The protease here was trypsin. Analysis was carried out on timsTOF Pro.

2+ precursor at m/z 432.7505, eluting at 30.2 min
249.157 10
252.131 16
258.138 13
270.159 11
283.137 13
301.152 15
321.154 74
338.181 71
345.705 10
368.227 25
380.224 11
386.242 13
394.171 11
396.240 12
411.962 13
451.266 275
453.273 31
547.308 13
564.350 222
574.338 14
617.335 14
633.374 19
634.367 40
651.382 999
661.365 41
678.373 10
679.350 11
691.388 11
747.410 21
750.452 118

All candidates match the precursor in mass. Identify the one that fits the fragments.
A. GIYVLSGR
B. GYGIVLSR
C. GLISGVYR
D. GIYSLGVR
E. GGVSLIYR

E: GGVSLIYR. Matched b and y ions per candidate: 0 for A, 0 for B, 1 for C, 0 for D and 6 for E.

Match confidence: 0.99
Peaks accounted for:
651.382,y5+
451.266,y3+
564.350,y4+
750.452,y6+
321.154,y2-NH3+
338.181,y2+
633.374,y5-H2O+
301.152,b4+
283.137,b4-H2O+